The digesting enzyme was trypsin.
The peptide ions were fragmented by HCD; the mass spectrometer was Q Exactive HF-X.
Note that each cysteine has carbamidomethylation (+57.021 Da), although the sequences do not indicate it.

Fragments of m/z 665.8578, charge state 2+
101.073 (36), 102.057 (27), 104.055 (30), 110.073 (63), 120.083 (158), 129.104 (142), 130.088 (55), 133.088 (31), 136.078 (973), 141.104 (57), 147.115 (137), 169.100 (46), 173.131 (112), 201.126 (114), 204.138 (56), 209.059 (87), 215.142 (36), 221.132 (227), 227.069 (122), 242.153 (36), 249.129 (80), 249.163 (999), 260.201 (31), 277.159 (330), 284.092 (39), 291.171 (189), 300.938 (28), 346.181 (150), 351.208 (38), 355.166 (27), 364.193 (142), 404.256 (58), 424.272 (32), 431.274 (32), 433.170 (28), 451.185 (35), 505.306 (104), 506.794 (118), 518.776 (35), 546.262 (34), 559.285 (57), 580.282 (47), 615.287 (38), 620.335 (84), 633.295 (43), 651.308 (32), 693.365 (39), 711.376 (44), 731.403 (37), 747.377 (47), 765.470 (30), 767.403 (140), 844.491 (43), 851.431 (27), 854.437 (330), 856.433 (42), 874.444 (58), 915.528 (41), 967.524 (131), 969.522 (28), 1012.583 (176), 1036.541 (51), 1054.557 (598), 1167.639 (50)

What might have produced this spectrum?
YLSLSFDTISGK - 0.99

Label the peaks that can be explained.
* 120.083 = Imm-F
* 129.104 = y1-H2O
* 130.088 = y1-NH3
* 136.078 = Imm-Y
* 147.115 = y1
* 173.131 = int(LS-CO)
* 201.126 = int(LS)
* 204.138 = y2
* 215.142 = int(TI)
* 249.163 = a2
* 277.159 = b2
* 291.171 = y3
* 346.181 = b3-H2O
* 364.193 = b3
* 404.256 = y4
* 505.306 = y5
* 518.776 = y10-H2O^2
* 620.335 = y6
* 693.365 = b6-H2O
* 711.376 = b6
* 767.403 = y7
* 854.437 = y8
* 967.524 = y9
* 1036.541 = y10-H2O
* 1054.557 = y10
* 1167.639 = y11

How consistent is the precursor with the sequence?
Referenced to the computed m/z of 665.8481, the error is +14.6 ppm.